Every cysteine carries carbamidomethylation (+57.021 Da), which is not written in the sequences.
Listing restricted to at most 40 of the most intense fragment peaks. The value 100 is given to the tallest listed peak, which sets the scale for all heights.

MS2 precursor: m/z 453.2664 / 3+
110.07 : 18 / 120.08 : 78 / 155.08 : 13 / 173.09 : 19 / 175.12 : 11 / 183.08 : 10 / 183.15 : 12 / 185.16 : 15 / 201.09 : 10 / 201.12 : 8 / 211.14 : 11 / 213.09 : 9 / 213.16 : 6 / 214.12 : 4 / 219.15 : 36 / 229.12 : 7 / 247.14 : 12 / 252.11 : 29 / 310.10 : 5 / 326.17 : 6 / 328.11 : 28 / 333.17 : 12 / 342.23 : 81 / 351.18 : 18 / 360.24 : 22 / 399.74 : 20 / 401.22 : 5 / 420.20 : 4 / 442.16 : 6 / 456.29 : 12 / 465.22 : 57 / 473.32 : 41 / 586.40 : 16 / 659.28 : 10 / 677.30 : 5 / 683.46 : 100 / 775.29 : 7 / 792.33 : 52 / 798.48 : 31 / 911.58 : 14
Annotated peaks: 175.12 is y1+ +R | 360.24 is y3+ +GK | 473.32 is y4+ +I | 586.40 is y5+ +L | 683.46 is y6+ +P | 342.23 is y6++ | 798.48 is y7+ +D | 399.74 is y7++ | 911.58 is y8+ +I | 456.29 is y8++ | 201.09 is b2+ +EA | 183.08 is b2-H2O+ | 173.09 is a2+ | 183.15 is internal PL-CO | 185.16 is internal VI-CO | 201.12 is internal ID-CO | 211.14 is internal PL | 213.09 is internal DP | 213.16 is internal VI | 219.15 is internal FV-CO | 229.12 is internal ID | 247.14 is internal FV | 326.17 is internal IDP | 120.08 is immonium F
Rank 1: EAFVIDPLIGKR (0.99)
PTMs: none
Chemical formula: C63H104N16O17
Theoretical neutral mass: 1356.7765 Da
Precursor mass error: +0.6 ppm
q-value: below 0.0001
Species: Sordaria macrospora
Residues the ladder does not order: E1-A2, F3-V4, G10-K11

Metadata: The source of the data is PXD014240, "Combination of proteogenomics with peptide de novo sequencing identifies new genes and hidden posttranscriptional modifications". Organism of origin: Sordaria macrospora. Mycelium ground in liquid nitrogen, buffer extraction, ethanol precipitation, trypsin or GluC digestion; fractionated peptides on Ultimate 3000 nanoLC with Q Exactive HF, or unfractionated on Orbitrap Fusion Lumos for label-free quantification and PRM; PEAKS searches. Sample details: strain: R19027 (wild type); genotype: wild type; genome: PRJNA391581; material: mycelium; time: 7 days; medium: BMM liquid medium; method: trypsin digestion, pH 8. Digestion protease: trypsin.